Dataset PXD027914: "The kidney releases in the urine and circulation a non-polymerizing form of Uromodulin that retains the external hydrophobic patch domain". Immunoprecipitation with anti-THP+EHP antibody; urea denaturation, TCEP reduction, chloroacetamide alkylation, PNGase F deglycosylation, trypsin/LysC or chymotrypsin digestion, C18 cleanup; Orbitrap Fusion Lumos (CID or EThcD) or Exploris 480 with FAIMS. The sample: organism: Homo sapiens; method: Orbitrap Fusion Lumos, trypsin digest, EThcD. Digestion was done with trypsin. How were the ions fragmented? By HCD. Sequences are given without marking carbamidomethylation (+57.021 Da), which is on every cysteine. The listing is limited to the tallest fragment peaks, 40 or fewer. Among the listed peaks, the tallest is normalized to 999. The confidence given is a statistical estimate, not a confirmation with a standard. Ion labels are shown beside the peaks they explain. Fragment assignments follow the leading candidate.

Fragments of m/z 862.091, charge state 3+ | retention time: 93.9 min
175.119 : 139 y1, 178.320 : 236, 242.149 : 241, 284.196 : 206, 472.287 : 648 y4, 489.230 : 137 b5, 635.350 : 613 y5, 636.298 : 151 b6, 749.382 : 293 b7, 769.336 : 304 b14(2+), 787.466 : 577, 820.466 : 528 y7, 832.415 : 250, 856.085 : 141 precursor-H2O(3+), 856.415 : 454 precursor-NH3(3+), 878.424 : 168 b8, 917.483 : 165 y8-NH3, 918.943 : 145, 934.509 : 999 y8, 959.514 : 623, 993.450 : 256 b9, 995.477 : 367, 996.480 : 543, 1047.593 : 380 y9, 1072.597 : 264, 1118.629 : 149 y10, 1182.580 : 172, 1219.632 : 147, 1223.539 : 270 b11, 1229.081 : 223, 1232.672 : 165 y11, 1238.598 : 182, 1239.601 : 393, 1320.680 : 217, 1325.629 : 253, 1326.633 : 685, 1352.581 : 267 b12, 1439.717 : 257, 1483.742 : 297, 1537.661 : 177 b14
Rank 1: KGSTDFIEDTEENALNGKYPLSR
Chance of being right: 0.50
Alternative assignments: KGSSEFIEDTEENALNGKYPLSR - 0.45
Different peptides fit this precursor.